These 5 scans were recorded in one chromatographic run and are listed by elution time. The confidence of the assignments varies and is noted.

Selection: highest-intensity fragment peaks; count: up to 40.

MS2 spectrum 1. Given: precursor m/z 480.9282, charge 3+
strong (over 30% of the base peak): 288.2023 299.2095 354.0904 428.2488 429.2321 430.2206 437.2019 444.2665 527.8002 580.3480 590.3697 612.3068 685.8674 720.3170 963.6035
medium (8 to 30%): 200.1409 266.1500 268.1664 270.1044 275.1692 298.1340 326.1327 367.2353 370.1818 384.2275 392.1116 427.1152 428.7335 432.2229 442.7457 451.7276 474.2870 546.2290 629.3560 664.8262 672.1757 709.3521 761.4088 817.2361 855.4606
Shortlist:
* ASEVKAPEAKPDAK	90%
Theoretical neutral mass: 1439.7620 Da | Precursor mass error: +0.5 ppm | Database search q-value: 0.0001
Assigned peaks: 200.1409 y(2)-H2O+ | 270.1044 b(3)-H2O+ | 527.8002 y(10)++ | 612.3068 b(12)++ | 629.3560 y(6)+ | 855.4606 y(8)+

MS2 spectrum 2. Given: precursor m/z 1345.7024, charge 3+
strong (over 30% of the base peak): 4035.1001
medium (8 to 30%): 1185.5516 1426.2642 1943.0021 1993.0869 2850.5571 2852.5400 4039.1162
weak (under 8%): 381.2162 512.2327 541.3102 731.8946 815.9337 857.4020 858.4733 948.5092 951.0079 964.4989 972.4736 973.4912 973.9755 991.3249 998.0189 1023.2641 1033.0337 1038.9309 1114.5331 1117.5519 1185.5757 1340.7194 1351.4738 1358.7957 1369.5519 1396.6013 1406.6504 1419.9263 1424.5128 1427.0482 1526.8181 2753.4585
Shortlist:
* AVEVETVEQEAPPPAPVVEAPPPAPAPVAETKPAEPQAPK	60%
Assigned peaks: 381.2162 b(4)-H2O+ | 731.8946 y(14)++ | 815.9337 y(16)++ | 948.5092 y(19)++ | 1114.5331 b(10)+ | 1185.5516 b(11)+ | 1993.0869 y(20)+ | 2753.4585 y(28)+ | 2850.5571 y(29)+

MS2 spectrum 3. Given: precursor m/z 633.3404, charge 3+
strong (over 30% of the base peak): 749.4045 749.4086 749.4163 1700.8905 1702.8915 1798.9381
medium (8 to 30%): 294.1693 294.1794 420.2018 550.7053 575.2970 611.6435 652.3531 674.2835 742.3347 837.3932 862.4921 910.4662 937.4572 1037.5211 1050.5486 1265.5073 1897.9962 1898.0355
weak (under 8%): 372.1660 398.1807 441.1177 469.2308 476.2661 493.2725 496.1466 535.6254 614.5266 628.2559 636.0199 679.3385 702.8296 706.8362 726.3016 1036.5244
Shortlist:
* VPPHMFDLVIPPKHDR	90%
Theoretical neutral mass: 1897.0033 Da | Precursor mass error: -2.0 ppm | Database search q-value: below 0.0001
Assigned peaks: 294.1794 b(3)+ | 469.2308 b(8)++ | 628.2559 int(PHMFD) | 652.3531 y(5)+ | 749.4045 y(6)+ | 862.4921 y(7)+ | 937.4572 b(8)+ | 1036.5244 b(9)+ | 1798.9381 y(15)+ | 1897.9962 parent+

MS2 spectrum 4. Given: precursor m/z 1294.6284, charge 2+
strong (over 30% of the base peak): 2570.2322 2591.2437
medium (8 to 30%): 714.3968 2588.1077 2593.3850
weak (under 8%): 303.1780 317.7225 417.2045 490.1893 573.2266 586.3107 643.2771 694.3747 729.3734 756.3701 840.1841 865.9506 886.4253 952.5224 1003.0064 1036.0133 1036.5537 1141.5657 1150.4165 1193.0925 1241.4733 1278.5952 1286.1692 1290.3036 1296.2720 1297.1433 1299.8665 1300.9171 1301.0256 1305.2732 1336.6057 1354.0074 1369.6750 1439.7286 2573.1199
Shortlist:
* QGFADAALFEIGPTFHGDKPADQR	60%
Assigned peaks: 303.1780 y(2)+ | 573.2266 b(6)-NH3+ | 643.2771 b(7)-H2O+ | 714.3968 y(6)+ | 756.3701 b(8)-H2O+ | 886.4253 y(8)+ | 1193.0925 y(22)-H2O++

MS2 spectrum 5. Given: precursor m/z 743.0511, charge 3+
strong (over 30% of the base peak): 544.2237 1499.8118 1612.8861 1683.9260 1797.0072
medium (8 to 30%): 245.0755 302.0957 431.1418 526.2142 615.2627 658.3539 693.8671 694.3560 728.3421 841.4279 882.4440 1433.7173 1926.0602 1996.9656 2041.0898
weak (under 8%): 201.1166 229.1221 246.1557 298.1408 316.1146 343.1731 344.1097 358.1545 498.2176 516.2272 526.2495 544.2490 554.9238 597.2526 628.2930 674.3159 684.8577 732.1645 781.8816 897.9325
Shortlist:
* DADELALLESLDVGKPISDAR	90%
Theoretical neutral mass: 2226.1380 Da | Precursor mass error: -2.9 ppm | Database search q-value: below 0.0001
Assigned peaks: 245.0755 int(DE) | 246.1557 y(2)+ | 302.0957 b(3)+ | 316.1146 int(ADE) | 343.1731 y(3)-H2O+ | 431.1418 b(4)+ | 516.2272 a(5)+ | 526.2142 b(5)-H2O+ | 544.2237 b(5)+ | 597.2526 b(6)-H2O+ | 615.2627 b(6)+ | 658.3539 y(6)+ | 684.8577 y(13)-H2O++ | 693.8671 y(13)++ | 728.3421 b(7)+ | 841.4279 b(8)+ | 1499.8118 y(14)+ | 1612.8861 y(15)+ | 1683.9260 y(16)+ | 1797.0072 y(17)+ | 1926.0602 y(18)+ | 2041.0898 y(19)+

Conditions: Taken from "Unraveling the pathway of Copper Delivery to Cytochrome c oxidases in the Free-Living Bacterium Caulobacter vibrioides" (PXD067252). The sample was sourced from Caulobacter vibrioides NA1000. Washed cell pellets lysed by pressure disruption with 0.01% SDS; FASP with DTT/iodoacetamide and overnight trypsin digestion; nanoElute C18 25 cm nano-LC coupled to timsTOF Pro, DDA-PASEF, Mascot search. Recorded for this sample: strain: NA1000; material: whole cells. Protein digestion was performed with trypsin. MS used: timsTOF Pro.